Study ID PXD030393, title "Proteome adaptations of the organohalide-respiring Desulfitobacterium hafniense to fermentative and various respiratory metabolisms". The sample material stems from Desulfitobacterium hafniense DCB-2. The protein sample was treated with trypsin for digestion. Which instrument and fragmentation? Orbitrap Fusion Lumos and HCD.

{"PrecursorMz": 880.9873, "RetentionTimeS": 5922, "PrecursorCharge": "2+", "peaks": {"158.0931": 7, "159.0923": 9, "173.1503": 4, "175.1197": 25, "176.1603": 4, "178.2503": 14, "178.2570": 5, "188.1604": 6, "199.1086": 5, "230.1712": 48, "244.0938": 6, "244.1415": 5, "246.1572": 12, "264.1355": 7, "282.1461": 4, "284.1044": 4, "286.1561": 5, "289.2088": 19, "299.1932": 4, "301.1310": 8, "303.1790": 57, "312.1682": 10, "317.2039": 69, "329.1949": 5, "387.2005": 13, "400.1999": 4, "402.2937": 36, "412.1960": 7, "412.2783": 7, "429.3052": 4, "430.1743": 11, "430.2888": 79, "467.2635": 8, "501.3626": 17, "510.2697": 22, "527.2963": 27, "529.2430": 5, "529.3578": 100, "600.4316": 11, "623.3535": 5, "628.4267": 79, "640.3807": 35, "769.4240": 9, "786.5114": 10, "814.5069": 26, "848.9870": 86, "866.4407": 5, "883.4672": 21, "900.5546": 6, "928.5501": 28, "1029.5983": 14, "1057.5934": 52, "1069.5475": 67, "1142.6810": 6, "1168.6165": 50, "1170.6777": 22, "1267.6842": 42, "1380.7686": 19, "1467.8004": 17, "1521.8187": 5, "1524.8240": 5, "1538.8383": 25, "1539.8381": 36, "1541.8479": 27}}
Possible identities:
* [TMT6plex]-SIVVWNELPTM[Oxidation]AR	90%
* [TMT6plex]-SIVVWNELP[Oxidation]TMAR	10%
Modifications: a TMT 6/10/11-plex tag on the N-terminus and oxidation on M11 | Chemical formula: C76[13C]4H130N19[15N]O22S | Monoisotopic mass: 1759.9494 Da | Precursor mass error: +6.1 ppm | Intensity explained: 78% | Bond coverage: 10 of 12 | Protein: LUD domain-containing protein (Dhaf_3261, B8G1M7) | Position in protein: 84-96 | Organism: Desulfitobacterium hafniense | Precursor neutral mass: 1759.960 Da | Residues whose order the peaks leave open: P9-M11
Fragment assignments, taking the likeliest candidate: {"158.0931": "y1-NH3+", "159.0923": "immonium W", "175.1197": "y1+", "199.1086": "int(PT)", "230.1712": "intact tag", "244.0938": "int(NE)", "246.1572": "y2+", "286.1561": "int(VW)", "289.2088": "a1+", "301.1310": "int(WN)", "317.2039": "b1+", "329.1949": "y3-CH4SO+", "400.1999": "int(VWN)", "402.2937": "a2+", "412.2783": "b2-H2O+", "430.1743": "int(WNE)", "430.2888": "b2+", "501.3626": "a3+", "527.2963": "y5-CH4SO+", "529.2430": "int(VWNE)", "529.3578": "b3+", "600.4316": "a4+", "628.4267": "b4+", "640.3807": "y6-CH4SO+", "769.4240": "y7-CH4SO+", "786.5114": "a5+", "814.5069": "b5+", "848.9870": "p-CH4SO++", "883.4672": "y8-CH4SO+", "900.5546": "a6+", "928.5501": "b6+", "1029.5983": "a7+", "1057.5934": "b7+", "1069.5475": "y9-CH4SO+", "1142.6810": "a8+", "1168.6165": "y10-CH4SO+", "1170.6777": "b8+", "1267.6842": "y11-CH4SO+", "1380.7686": "y12-CH4SO+"}